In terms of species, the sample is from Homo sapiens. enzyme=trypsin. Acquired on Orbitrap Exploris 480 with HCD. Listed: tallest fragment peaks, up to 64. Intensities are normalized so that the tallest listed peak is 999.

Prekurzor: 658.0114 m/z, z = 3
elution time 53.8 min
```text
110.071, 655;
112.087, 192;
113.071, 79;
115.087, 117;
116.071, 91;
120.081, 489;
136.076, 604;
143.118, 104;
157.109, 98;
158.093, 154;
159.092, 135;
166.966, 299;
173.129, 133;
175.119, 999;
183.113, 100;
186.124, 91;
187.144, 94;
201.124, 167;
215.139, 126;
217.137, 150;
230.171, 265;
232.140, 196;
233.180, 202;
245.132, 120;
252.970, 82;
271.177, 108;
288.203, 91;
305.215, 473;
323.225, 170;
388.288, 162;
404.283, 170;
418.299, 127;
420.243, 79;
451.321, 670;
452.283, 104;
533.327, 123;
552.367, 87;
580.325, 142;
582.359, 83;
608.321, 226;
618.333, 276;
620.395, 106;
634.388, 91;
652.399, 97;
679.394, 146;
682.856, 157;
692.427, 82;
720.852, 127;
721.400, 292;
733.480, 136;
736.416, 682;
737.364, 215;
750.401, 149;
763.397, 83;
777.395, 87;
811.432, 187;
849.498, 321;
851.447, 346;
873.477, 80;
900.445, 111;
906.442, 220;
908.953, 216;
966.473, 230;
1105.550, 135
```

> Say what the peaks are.
y1 +R 175.119, y2 +I 288.203, y6 750.401, y7 +T 851.447, y8 +D 966.473, y10^2+ +LR 618.333, y11^2+ +E 682.856, b3 +(tmtpro)-TSD 608.321, b4 +E 737.364, b10^2+ 720.852, b11^2+ +L 777.395, y1-18 157.109, y1-17 158.093, y2-17 271.177, y9-17 1105.550, a3 580.325, imm R-17 112.087, intact tag 305.215

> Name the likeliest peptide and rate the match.
#1 (tmtpro)-TSDELRDTMSLMIR (99%)